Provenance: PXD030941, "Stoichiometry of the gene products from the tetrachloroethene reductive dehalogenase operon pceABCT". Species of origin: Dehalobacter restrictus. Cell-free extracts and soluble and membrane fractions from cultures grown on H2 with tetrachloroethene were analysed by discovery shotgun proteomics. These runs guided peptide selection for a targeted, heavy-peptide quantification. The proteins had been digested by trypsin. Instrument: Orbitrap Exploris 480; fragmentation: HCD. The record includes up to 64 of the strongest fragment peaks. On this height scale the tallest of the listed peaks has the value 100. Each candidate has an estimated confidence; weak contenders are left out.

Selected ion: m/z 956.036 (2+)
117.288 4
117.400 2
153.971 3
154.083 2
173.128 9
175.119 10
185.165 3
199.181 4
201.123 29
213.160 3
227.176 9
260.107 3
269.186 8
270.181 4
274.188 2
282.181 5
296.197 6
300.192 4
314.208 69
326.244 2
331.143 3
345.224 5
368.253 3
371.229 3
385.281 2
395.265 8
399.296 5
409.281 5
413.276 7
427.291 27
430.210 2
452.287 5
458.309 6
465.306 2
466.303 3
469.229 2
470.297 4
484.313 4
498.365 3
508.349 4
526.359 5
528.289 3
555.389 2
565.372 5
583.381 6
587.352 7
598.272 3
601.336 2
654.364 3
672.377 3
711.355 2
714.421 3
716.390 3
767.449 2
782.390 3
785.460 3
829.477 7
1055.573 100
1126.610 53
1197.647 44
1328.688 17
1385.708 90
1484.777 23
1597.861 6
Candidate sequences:
#1 SLILVGMAAPELEEIAVR | 99%
Modified residues: none | Formula: C85H147N21O26S | Bond coverage: 15 of 17 | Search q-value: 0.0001 | Protein: UDP-N-acetylmuramoylalanine--D-glutamate ligase (murD, A0A857DK51) | Position in protein: 375-392 | Species: Dehalobacter restrictus
Fragment ions: 175.12: y(1), 274.19: y(2), 345.22: y(3), 458.31: y(4), 587.35: y(5), 716.39: y(6), 829.48: y(7), 1055.57: y(9), 528.29: y(9)^2+, 1126.61: y(10), 1197.65: y(11), 1328.69: y(12), 1385.71: y(13), 1484.78: y(14), 1597.86: y(15), 201.12: b(2), 314.21: b(3), 427.29: b(4), 526.36: b(5), 583.38: b(6), 714.42: b(7), 785.46: b(8), 296.20: b(3)-H2O, 409.28: b(4)-H2O, 508.35: b(5)-H2O, 565.37: b(6)-H2O, 767.45: b(8)-H2O, 173.13: a(2), 399.30: a(4), 498.37: a(5), 555.39: a(6), 185.17: internal LV-CO, 199.18: internal LI-CO, 213.16: internal LV, 227.18: internal LI, 260.11: internal GMA, 270.18: internal LVG, 326.24: internal ILV, 331.14: internal GMAA, 469.23: internal PELE, 598.27: internal PELEE, 711.36: internal PELEEI